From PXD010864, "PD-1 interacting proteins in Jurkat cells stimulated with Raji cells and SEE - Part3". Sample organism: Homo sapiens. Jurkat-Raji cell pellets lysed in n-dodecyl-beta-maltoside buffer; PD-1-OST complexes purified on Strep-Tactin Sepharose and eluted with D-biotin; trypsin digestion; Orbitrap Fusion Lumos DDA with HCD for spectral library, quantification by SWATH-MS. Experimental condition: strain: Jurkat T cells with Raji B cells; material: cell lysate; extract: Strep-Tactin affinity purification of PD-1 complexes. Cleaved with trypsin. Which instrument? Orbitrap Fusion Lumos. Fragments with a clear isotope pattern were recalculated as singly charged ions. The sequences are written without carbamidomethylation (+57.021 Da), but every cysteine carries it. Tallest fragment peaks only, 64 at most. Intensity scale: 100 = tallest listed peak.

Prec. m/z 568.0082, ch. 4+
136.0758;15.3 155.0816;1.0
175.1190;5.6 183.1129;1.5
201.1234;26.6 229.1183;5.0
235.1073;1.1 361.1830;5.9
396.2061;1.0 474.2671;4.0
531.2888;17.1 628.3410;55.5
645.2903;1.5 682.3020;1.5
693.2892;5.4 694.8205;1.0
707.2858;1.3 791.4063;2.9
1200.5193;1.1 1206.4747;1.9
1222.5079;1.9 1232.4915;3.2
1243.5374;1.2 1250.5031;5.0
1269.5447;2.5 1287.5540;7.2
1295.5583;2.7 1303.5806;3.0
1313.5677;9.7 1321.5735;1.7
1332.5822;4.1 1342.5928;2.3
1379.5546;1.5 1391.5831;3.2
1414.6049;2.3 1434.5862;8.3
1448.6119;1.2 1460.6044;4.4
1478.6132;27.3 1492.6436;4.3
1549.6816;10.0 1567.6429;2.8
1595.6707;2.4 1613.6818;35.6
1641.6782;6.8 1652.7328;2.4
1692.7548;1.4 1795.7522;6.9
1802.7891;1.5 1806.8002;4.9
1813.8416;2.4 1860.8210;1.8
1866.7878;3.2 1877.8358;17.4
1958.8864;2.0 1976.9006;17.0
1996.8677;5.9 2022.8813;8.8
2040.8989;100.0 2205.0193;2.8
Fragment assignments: none made
Best hit: no reliable match
Precursor neutral mass: 2268.004 Da